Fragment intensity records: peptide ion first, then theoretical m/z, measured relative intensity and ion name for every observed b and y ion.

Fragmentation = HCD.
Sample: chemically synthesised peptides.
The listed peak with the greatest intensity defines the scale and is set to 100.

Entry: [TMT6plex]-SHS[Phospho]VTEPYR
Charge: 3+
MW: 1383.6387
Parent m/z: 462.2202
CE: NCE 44
Peak m/z;relative abundance (%);label
175.119;72;y1
218.121;7;y3 2+
227.634;43;b2 2+
311.133;8;b3 2+
317.202;47;b1
338.182;19;y2
435.235;100;y3
454.261;25;b2
564.278;12;y4
665.325;32;y5
764.394;4;y6
END

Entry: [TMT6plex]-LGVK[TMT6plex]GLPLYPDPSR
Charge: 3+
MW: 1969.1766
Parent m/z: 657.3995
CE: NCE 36
Peak m/z;relative abundance (%);label
175.119;14;y1
343.254;4;b1
359.204;100;y3
400.276;2;b2
428.805;3;b4 2+
457.315;10;b5 2+
499.344;3;b3
513.857;31;b6 2+
562.384;4;b7 2+
571.283;4;y5
618.926;23;b8 2+
700.458;15;b9 2+
734.347;2;y6
806.497;27;b11 2+
814.472;3;y13 2+
913.624;2;b5
944.484;8;y8
1026.708;5;b6
1114.589;1;y10
1236.844;1;b8
END

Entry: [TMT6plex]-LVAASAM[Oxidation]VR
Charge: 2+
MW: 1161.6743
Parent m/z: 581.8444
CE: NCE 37
Peak m/z;relative abundance (%);label
175.119;100;y1
274.187;15;y2
343.254;79;b1
442.323;48;b2
513.360;41;b3
579.292;2;y5
584.397;53;b4
650.329;5;y6
671.429;63;b5
721.366;11;y7
742.466;77;b6
820.435;12;y8
889.501;15;b7
END

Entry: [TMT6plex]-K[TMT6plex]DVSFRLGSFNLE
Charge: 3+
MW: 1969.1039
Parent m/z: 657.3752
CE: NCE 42
Peak m/z;relative abundance (%);label
148.060;32;y1
261.145;19;y2
294.218;9;b1 2+
351.731;100;b2 2+
375.187;2;y3
401.265;9;b3 2+
444.781;20;b4 2+
518.316;10;b5 2+
596.366;10;b6 2+
681.419;5;b8 2+
702.455;25;b2
724.935;11;b9 2+
798.469;7;b10 2+
855.491;31;b11 2+
888.555;2;b4
1082.563;3;y9
1169.595;4;y10
1268.663;8;y11
1383.690;3;y12
END

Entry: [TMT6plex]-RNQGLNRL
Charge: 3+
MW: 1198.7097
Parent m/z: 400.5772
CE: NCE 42
Peak m/z;relative abundance (%);label
132.102;7;y1
193.639;30;b1 2+
250.661;19;b2 2+
288.203;14;y2
314.690;22;b3 2+
343.201;51;b4 2+
399.743;18;b5 2+
402.246;100;y3
456.764;35;b6 2+
500.314;40;b2
515.330;21;y4
572.352;26;y5
685.394;12;b4
700.410;5;y6
814.453;6;y7
END

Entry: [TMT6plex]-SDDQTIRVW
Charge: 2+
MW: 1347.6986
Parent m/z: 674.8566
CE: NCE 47
Peak m/z;relative abundance (%);label
205.097;12;y1
304.166;6;y2
317.202;12;b1
432.229;33;b2
460.267;10;y3
547.256;100;b3
573.351;4;y4
675.315;50;b4
776.362;32;b5
802.457;24;y6
889.446;9;b6
917.484;9;y7
END

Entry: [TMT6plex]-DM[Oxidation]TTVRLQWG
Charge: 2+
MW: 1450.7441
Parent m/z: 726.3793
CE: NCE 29
Peak m/z;relative abundance (%);label
262.119;27;y2
345.197;100;b1
390.177;7;y3
475.252;32;b6 2+
492.233;6;b2
531.794;9;b7 2+
593.280;7;b3
595.824;35;b8 2+
659.362;24;y5
688.863;40;b9 2+
758.431;18;y6
793.396;15;b5
859.478;50;y7
960.526;17;y8
1107.562;15;y9
END

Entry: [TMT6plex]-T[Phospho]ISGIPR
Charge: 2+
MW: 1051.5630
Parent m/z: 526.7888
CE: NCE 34
Peak m/z;relative abundance (%);label
175.119;54;y1
272.172;100;y2
385.256;10;y3
411.184;53;b1
442.277;38;y4
524.268;7;b2
529.309;85;y5
611.300;5;b3
642.393;83;y6
668.322;17;b4
781.406;64;b5
878.459;3;b6
END

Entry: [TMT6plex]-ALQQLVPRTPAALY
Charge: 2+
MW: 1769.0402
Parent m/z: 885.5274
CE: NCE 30
Peak m/z;relative abundance (%);label
182.081;4;y1
295.165;7;y2
301.207;63;b1
366.202;1;y3
414.291;52;b2
534.292;12;y5
542.350;42;b3
568.361;19;b8 2+
618.885;18;b9 2+
635.340;3;y6
670.409;37;b4
702.930;17;b11 2+
738.448;59;b12 2+
783.493;54;b5
791.441;4;y7
794.990;79;b13 2+
882.561;100;b6
888.494;87;y8
987.562;22;y9
1100.646;13;y10
1135.715;1;b8
1228.705;10;y11
1236.763;2;b9
1356.763;8;y12
1469.848;6;y13
END